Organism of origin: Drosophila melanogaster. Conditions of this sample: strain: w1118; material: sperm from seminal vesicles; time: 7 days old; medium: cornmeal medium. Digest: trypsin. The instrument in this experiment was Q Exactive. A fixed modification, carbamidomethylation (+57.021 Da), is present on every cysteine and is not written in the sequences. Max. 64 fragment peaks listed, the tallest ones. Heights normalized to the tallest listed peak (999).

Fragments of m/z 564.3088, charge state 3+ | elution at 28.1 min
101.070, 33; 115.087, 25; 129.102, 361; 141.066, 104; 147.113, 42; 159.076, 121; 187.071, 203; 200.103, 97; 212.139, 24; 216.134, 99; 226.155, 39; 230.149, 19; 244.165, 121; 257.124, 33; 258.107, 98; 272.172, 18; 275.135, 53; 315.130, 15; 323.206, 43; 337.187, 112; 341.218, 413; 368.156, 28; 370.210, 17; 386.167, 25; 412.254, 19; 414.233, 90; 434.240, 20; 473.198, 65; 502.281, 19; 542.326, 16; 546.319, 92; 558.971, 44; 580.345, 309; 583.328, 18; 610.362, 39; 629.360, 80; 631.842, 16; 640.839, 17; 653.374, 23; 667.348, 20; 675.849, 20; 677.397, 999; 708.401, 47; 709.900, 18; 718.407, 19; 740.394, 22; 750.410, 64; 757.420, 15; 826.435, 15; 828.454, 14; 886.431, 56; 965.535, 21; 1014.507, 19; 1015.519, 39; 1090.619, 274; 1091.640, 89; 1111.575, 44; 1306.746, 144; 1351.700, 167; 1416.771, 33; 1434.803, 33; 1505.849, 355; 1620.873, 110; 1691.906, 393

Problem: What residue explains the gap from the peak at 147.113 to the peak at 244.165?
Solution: The gap amounts to 97.052; the matching residue is proline (P) at residue mass 97.053.

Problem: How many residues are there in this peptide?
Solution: Its length is 17 residues.

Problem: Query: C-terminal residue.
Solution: Lysine, symbol K.

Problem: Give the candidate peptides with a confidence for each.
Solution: ADAQSKPSTKPPAAPPK (confident, 99%)

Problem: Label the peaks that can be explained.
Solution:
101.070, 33 imm(Q); 115.087, 25 ?; 129.102, 361 y1-H2O; 141.066, 104 ?; 147.113, 42 y1; 159.076, 121 a2; 187.071, 203 b2; 200.103, 97 int. AQ; 212.139, 24 int. TK-H2O; 216.134, 99 int. SK; 226.155, 39 y2-H2O; 230.149, 19 int. TK; 244.165, 121 y2; 257.124, 33 ?; 258.107, 98 b3; 272.172, 18 ?; 275.135, 53 ?; 315.130, 15 int. DAQ; 323.206, 43 y3-H2O; 337.187, 112 int. PPAA; 341.218, 413 y3; 368.156, 28 b4-H2O; 370.210, 17 ?; 386.167, 25 b4; 412.254, 19 y4; 414.233, 90 int. KPST; 434.240, 20 int. PPAAP; 473.198, 65 b5; 502.281, 19 ?; 542.326, 16 ?; 546.319, 92 ?; 558.971, 44 ?; 580.345, 309 y6; 583.328, 18 ?; 610.362, 39 ?; 629.360, 80 ?; 631.842, 16 ?; 640.839, 17 ?; 653.374, 23 y13^2; 667.348, 20 b14-NH3^2; 675.849, 20 b14^2; 677.397, 999 y7; 708.401, 47 y14-H2O^2; 709.900, 18 ?; 718.407, 19 ?; 740.394, 22 ?; 750.410, 64 ?; 757.420, 15 ?; 826.435, 15 ?; 828.454, 14 ?; 886.431, 56 b9; 965.535, 21 ?; 1014.507, 19 b10; 1015.519, 39 ?; 1090.619, 274 y11; 1091.640, 89 ?; 1111.575, 44 b11; 1306.746, 144 ?; 1351.700, 167 ?; 1416.771, 33 y14-NH3; 1434.803, 33 ?; 1505.849, 355 ?; 1620.873, 110 ?; 1691.906, 393 ?

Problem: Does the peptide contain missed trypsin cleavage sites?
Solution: There are none.

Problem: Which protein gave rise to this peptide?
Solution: 2-oxoglutarate dehydrogenase, mitochondrial (Ogdh2, Q95T35), residues 1080 to 1096 (not unique: other genes encoding it, 1).

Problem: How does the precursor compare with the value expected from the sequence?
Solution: m/z (calc) = 564.3089; error = -0.2 ppm.

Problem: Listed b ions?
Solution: b2, b3, b4, b5, b9, b10, b11 and b14.